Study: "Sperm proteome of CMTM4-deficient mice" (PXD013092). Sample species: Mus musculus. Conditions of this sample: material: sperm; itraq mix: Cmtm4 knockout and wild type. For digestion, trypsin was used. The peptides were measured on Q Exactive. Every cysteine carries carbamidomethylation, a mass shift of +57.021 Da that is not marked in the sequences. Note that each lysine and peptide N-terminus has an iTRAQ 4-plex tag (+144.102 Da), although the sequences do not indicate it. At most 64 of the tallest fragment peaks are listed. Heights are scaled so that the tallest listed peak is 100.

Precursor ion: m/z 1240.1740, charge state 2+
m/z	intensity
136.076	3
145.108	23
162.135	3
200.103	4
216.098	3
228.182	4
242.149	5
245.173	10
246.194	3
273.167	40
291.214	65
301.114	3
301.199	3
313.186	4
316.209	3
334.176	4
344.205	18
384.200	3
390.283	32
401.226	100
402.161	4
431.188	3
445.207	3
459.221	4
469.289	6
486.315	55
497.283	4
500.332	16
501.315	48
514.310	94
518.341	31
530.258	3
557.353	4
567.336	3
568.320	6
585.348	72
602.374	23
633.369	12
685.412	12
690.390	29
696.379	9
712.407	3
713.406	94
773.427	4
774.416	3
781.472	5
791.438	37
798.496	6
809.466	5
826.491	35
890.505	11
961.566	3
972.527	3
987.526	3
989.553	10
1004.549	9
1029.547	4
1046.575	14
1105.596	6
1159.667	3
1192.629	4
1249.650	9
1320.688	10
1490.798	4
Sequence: QAGIAQLYGIAGSTNVTGDQVK, probability 99%
Formula: C102[13C]6H179N29[15N]2O35
Theoretical neutral mass: 2478.3322 Da
Cleavages seen: 21 of 21
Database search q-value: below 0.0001
Source protein: Fructose-1,6-bisphosphatase 1 (Fbp1, Q9QXD6)
Location: 51-72
Precursor neutral mass: 2478.333 Da
Stretches of unproven order: none
Fragment assignments:
136.076	3	imm Y
145.108	23	tag ion
162.135	3	unknown
200.103	4	internal AQ
216.098	3	internal TN
228.182	4	unknown
242.149	5	internal QL
245.173	10	a1
246.194	3	unknown
273.167	40	b1
291.214	65	y1
301.114	3	internal GDQ
301.199	3	unknown
313.186	4	internal IAQ
316.209	3	a2
334.176	4	internal LYG
344.205	18	b2
384.200	3	b3-NH3
390.283	32	y2
401.226	100	b3
402.161	4	internal TGDQ
431.188	3	unknown
445.207	3	unknown
459.221	4	unknown
469.289	6	unknown
486.315	55	a4
497.283	4	b4-NH3
500.332	16	y3-H2O
501.315	48	y3-NH3
514.310	94	b4
518.341	31	y3
530.258	3	unknown
557.353	4	a5
567.336	3	b5-H2O
568.320	6	b5-NH3
585.348	72	b5
602.374	23	unknown
633.369	12	y4
685.412	12	a6
690.390	29	y5
696.379	9	b6-NH3
712.407	3	unknown
713.406	94	b6
773.427	4	y6-H2O
774.416	3	y6-NH3
781.472	5	unknown
791.438	37	y6
798.496	6	a7
809.466	5	b7-NH3
826.491	35	b7
890.505	11	y7
961.566	3	unknown
972.527	3	b8-NH3
987.526	3	y8-NH3
989.553	10	b8
1004.549	9	y8
1029.547	4	b9-NH3
1046.575	14	b9
1105.596	6	y9
1159.667	3	b10
1192.629	4	y10
1249.650	9	y11
1320.688	10	y12
1490.798	4	y14